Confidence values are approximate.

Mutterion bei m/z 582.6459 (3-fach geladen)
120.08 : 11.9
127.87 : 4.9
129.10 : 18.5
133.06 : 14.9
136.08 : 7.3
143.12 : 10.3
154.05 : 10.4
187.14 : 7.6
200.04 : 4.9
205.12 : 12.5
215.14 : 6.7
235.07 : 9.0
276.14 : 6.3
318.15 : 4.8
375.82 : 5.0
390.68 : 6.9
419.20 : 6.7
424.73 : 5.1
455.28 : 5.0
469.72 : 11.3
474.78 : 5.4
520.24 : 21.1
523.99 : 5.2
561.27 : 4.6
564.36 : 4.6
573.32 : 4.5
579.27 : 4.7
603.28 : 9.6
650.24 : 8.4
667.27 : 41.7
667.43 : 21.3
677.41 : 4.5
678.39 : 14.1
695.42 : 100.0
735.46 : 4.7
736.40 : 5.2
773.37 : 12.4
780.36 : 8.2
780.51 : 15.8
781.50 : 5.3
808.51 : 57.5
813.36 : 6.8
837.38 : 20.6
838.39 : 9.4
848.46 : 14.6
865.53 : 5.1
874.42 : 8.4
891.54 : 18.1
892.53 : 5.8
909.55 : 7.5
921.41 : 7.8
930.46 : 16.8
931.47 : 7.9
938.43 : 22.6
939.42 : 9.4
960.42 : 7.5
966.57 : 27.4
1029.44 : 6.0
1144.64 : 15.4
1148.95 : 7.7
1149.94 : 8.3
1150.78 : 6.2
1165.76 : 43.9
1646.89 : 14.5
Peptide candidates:
#1 QLRPSLITGIM(+15.99)KDSGN, fairly confident
Formula: C73H128N22O25S; Monoisotopic mass: 1744.9142 Da; Intensity explained: 62%; Cleavages seen: 7 of 15; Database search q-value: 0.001; Source protein: Glutathione S-transferase kappa 1 (GSTK1, Q9Y2Q3); Species: Homo sapiens; Neutral mass: 1744.916 Da
Fragment ions:
133.06 y1
187.14 int. IT-CO
215.14 int. IT
276.14 int. M(+15.99)K
318.15 int. GIM(+15.99)
390.68 y7++
419.20 y8++
455.28 b8++
469.72 y9++
474.78 b9-H2O++
520.24 y5
603.28 y6-CH4SO
650.24 y6-NH3
667.27 y6
667.43 a6
677.41 b6-H2O
678.39 b6-NH3
695.42 b6
773.37 y8-CH4SO
780.36 y7
780.51 a7
808.51 b7
837.38 y8
874.42 y9-CH4SO
891.54 b8-H2O
892.53 b8-NH3
909.55 b8
921.41 y9-NH3
938.43 y9
966.57 b9

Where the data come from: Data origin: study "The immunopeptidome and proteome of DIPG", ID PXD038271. The analysed material came from Homo sapiens. Experimental condition: strain: SU-DIPG35; material: cultured cells; health: diffuse intrinsic pontine glioma; medium: tumor stem medium; extract: HLA-A2 peptide pull-down (BB7.2); method: Q Exactive Plus, nanoLC-MS/MS DDA. Which protease was used? None; the peptides were measured undigested.